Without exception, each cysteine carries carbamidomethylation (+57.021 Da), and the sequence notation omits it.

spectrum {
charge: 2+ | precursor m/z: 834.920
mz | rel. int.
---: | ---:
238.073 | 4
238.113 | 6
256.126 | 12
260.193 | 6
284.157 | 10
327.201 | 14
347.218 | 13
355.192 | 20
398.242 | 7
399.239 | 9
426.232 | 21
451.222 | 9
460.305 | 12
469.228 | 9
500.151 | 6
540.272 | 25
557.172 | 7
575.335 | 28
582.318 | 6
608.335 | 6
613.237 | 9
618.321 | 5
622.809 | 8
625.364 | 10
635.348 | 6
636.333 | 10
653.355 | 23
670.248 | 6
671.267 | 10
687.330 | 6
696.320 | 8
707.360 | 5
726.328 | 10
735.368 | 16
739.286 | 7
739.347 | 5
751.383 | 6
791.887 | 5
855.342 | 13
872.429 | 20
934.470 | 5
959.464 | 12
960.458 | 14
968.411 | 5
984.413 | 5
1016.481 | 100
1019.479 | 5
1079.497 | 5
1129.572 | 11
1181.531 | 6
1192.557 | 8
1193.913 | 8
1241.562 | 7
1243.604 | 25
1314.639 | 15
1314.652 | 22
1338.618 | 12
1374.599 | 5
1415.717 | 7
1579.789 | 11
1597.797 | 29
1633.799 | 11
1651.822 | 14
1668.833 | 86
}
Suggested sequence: APSVANIGSHCDLSLK
Est. probability: 0.99
Monoisotopic mass: 1667.8301 Da
Explained intensity: 66%
Bond coverage: 12 of 15
Taxon: Mus musculus
Neutral mass: 1667.825 Da
Order not shown by the fragments: P2-S3, L13-S14, L15-K16
Matched peaks: 256.126: b3+; 260.193: y2+; 284.157: int. PSV; 327.201: a4+; 355.192: b4+; 426.232: b5+; 460.305: y4+; 500.151: int. SHCD; 540.272: b6+; 575.335: y5+; 582.318: int. PSVANI; 625.364: a7+; 635.348: b7-H2O+; 636.333: b7-NH3+; 653.355: b7+; 696.320: b14-H2O++; 707.360: y13++; 735.368: y6+; 872.429: y7+; 934.470: b10+; 959.464: y8+; 1016.481: y9+; 1129.572: y10+; 1243.604: y11+; 1314.652: y12+; 1579.789: y15-H2O+; 1597.797: y15+; 1668.833: precursor+

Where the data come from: Sample from Mus musculus. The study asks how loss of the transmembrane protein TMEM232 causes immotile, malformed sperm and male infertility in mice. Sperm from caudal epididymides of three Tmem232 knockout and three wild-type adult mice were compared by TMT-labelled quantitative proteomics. Sample conditions: material: sperm from caudal epididymis; time: 8 weeks old; multiplexed genotypes: Tmem232 knockout and wild type. Enzymatic digestion was performed using trypsin. Spectra were acquired on timsTOF Pro. Note that fragments of known charge are reported as if singly charged.